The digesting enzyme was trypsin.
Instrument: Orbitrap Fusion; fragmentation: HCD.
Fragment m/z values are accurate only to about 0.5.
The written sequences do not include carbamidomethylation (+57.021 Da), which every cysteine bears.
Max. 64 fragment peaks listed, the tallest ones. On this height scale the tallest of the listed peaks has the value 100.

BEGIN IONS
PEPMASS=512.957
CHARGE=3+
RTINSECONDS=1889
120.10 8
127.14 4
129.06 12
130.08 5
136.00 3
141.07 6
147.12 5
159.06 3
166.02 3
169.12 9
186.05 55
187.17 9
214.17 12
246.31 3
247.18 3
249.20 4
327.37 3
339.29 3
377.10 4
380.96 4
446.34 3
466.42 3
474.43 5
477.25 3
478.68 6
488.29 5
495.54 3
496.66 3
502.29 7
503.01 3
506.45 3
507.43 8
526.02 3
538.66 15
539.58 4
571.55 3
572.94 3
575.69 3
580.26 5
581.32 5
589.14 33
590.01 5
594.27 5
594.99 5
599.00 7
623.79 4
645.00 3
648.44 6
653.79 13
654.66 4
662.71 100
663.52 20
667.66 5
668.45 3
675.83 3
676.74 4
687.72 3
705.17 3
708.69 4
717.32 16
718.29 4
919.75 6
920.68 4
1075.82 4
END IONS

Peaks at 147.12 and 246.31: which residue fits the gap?
A difference of 99.19 is observed; it matches valine (V), residue mass 99.07.

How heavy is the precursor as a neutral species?
1535.849 Da, calculated as (m/z − 1.00728) × 3.

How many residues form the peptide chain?
A total of 13 residues.

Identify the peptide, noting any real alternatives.
NVFTGVEKRPYVK [99%]

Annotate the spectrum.
120.10 = immonium F, 129.06 = y1-18, 147.12 = y1, 186.05 = a2, 214.17 = b2, 246.31 = y2, 502.29 = b5-17, 506.45 = y4, 538.66 = y9^2, 589.14 = y10^2, 653.79 = y11-18^2 or y11-17^2, 662.71 = y11^2 or y5, 919.75 = y7, 920.68 = y7 isotope, 1075.82 = y9